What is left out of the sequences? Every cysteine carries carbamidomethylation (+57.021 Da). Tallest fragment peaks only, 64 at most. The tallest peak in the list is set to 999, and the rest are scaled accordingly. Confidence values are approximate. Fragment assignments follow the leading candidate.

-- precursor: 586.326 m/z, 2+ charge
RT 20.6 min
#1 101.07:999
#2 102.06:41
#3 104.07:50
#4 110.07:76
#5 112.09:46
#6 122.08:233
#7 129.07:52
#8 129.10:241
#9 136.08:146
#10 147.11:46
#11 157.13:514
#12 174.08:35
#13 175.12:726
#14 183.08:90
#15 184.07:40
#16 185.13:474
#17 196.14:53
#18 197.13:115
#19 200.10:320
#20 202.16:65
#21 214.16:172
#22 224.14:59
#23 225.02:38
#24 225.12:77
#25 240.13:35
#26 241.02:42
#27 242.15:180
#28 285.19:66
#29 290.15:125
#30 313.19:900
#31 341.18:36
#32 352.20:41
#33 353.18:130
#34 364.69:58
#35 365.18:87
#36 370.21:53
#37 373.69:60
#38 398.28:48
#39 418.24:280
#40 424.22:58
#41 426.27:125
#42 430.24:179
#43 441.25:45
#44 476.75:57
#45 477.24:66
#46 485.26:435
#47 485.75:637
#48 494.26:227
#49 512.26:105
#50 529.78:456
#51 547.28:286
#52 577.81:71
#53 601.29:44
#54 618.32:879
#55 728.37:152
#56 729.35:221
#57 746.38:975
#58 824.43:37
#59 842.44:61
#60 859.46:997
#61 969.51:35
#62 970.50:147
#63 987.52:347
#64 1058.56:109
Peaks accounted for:
m/z 101.07: imm(Q)
m/z 102.06: imm(E)
m/z 112.09: imm(R-NH3)
m/z 157.13: a2
m/z 175.12: y1
m/z 185.13: b2
m/z 200.10: internal AQ
m/z 214.16: internal QL-CO
m/z 242.15: internal QL
m/z 285.19: a3
m/z 290.15: y2
m/z 313.19: b3
m/z 364.69: y6-H2O++
m/z 365.18: y6-NH3++
m/z 370.21: internal QLQ
m/z 373.69: y6++
m/z 398.28: a4
m/z 418.24: y3
m/z 426.27: b4
m/z 430.24: y7++
m/z 441.25: internal AQLQ
m/z 485.26: y8-H2O++
m/z 485.75: y8-NH3++
m/z 494.26: y8++
m/z 529.78: y9++
m/z 547.28: y4
m/z 577.81: precursor-NH3++
m/z 601.29: y5-NH3
m/z 618.32: y5
m/z 728.37: y6-H2O
m/z 729.35: y6-NH3
m/z 746.38: y6
m/z 842.44: y7-NH3
m/z 859.46: y7
m/z 969.51: y8-H2O
m/z 970.50: y8-NH3
m/z 987.52: y8
m/z 1058.56: y9
Peptide candidates:
1. LAQLQAEKDR - 0.99
Chemical formula: C49H86N16O17 | Monoisotopic mass: 1170.6357 Da | Matched intensity: 85% | Bond coverage: 9 of 9 | Observed mass: 1170.637 Da | Stretches of unproven order: none

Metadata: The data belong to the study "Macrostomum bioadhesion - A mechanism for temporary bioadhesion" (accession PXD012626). Species sampled: Macrostomum lignano. Sample details: strain: DV1. Proteins were digested with trypsin. Peptides were fragmented with HCD and the spectra were recorded on Q Exactive.